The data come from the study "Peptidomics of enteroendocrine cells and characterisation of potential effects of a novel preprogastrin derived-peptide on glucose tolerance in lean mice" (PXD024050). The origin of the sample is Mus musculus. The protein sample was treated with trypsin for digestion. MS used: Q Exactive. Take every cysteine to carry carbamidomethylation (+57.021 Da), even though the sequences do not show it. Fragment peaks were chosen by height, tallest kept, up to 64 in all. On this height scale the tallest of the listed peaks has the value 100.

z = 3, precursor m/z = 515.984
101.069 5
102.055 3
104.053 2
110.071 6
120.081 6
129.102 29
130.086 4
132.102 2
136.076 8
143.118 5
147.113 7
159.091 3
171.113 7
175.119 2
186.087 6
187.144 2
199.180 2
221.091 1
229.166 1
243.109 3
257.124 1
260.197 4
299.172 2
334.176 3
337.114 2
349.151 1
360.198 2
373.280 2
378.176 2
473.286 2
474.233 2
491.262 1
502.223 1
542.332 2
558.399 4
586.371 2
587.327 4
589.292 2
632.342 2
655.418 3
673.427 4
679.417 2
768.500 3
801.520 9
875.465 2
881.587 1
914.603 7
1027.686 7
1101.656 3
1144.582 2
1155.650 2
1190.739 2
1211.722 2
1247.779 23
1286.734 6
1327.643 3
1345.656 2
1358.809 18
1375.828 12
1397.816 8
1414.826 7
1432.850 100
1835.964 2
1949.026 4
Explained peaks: 129.102 y1-H2O, 130.086 y1-NH3, 136.076 immonium Y, 143.118 a2, 147.113 y1, 171.113 b2, 186.087 int. GQ, 187.144 y3²⁺, 221.091 int. GY, 243.109 int. GQG, 260.197 y2, 299.172 b3, 334.176 int. GYL, 349.151 int. QGY, 373.280 y3, 502.223 b5-NH3, 558.399 y5, 587.327 b11²⁺, 632.342 b6, 655.418 y6-H2O, 673.427 y6, 679.417 y12-H2O²⁺, 801.520 y7, 914.603 y8, 1027.686 y9, 1155.650 b11-H2O, 1190.739 y10, 1247.779 y11, 1286.734 b12, 1358.809 y12-NH3, 1375.828 y12, 1414.826 y13-H2O, 1432.850 y13
Peptide call: IGQGYLIKDGKLIK
Match probability: 99%
Next best: none
Modified residues: none | Formula: C72H124N18O19 | Monoisotopic mass: 1544.9290 Da | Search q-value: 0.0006 | Order not fixed by the main ion series: G10-K11